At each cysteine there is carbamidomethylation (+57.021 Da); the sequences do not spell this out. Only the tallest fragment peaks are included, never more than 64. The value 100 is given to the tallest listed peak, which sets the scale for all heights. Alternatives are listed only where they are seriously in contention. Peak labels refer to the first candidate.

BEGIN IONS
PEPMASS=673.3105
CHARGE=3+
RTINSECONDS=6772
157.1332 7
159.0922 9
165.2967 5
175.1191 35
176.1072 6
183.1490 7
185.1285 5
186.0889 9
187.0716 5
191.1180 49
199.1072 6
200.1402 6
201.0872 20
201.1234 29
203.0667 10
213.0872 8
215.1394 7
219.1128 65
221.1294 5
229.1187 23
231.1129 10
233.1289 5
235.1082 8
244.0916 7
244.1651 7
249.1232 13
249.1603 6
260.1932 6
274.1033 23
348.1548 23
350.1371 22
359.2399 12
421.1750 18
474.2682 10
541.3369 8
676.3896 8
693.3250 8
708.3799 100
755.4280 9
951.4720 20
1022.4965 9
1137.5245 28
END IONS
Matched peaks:
* 175.12 = y1
* 359.24 = y3
* 474.27 = y4
* 708.38 = y6
* 951.47 = y9
* 1022.50 = y10
* 1137.52 = y11
* 219.11 = b2
* 348.15 = b3
* 191.12 = a2
* 157.13 = AI-CO internal
* 185.13 = AI internal
* 187.07 = DA internal
* 201.09 = AE internal
* 201.12 = ID-CO internal
* 203.07 = SD internal
* 213.09 = DP internal
* 229.12 = ID internal
* 235.11 = FS internal
* 244.09 = DAG internal
* 274.10 = SDA internal
* 350.14 = FSD internal
* 421.18 = FSDA internal
Likeliest peptide: FAEFSDAIDAGADPHDIAR [99%]
Mods: none
Calculated monoisotopic mass: 2016.9177 Da
Error: -4.0 ppm
Bonds covered: 9 of 18
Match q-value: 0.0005
Protein: GS catalytic domain-containing protein (GLNN, B8CGK1)
Order taken from the database: F1-A2, F4-I8, G11-D13, P14-H15, I17-A18

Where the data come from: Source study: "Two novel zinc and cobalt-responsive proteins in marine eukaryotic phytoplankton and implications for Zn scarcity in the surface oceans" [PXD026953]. Conditions of this sample: organism: Thalassiosira pseudonana; strain: CCMP1335; material: whole cells; treatment: cobalt added (no zinc); time: log phase; medium: EDTA-buffered trace metal seawater medium. The protease used was trypsin. The instrument used was Q Exactive.